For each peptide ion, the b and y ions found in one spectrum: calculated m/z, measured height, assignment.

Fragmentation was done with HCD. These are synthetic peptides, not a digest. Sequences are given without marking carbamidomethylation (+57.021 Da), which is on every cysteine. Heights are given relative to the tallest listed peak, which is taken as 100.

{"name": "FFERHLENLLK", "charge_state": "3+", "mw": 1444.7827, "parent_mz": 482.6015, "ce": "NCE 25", "data": [[147.113, 52, "y1"], [260.197, 8, "y2"], [295.144, 12, "b2"], [359.177, 19, "b5++"], [365.229, 10, "y6++"], [415.719, 15, "b6++"], [424.187, 2, "b3"], [433.758, 2, "y7++"], [480.240, 15, "b7++"], [487.324, 8, "y4"], [511.809, 23, "y8++"], [537.262, 100, "b8++"], [576.330, 88, "y9++"], [593.804, 92, "b9++"], [616.366, 15, "y5"], [649.864, 77, "y10++"], [717.347, 10, "b5"], [729.451, 8, "y6"], [1073.516, 2, "b8"], [1186.600, 2, "b9"]]}

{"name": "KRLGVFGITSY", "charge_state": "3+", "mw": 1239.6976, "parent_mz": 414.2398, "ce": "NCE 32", "data": [[182.081, 100, "y1"], [269.113, 28, "y2"], [285.203, 3, "b2"], [351.227, 2, "b6++"], [379.737, 15, "b7++"], [398.287, 1, "b3"], [436.279, 5, "b8++"], [455.309, 4, "b4"], [486.803, 1, "b9++"], [530.319, 2, "b10++"], [554.377, 12, "b5"], [701.446, 9, "b6"], [758.467, 59, "b7"], [871.551, 9, "b8"]]}

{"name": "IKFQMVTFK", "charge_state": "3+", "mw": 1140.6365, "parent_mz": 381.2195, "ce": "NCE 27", "data": [[147.113, 62, "y1"], [198.118, 4, "y3++"], [242.186, 9, "b2"], [247.652, 2, "y4++"], [294.181, 52, "y2"], [313.173, 2, "y5++"], [324.681, 3, "b5++"], [389.255, 4, "b3"], [395.229, 100, "y3"], [450.736, 2, "y7++"], [494.297, 56, "y4"], [514.784, 85, "y8++"], [517.313, 10, "b4"], [625.338, 30, "y5"], [648.354, 15, "b5"], [753.396, 17, "y6"], [900.465, 24, "y7"]]}

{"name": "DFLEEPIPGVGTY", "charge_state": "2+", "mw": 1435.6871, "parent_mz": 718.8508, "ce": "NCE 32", "data": [[182.081, 28, "y1"], [263.103, 35, "b2"], [283.129, 10, "y2"], [340.150, 4, "y3"], [376.187, 21, "b3"], [496.240, 1, "y5"], [505.229, 12, "b4"], [593.293, 100, "y6"], [634.272, 9, "b5"], [731.325, 6, "b6"], [803.430, 4, "y8"], [844.409, 6, "b7"], [932.472, 2, "y9"]]}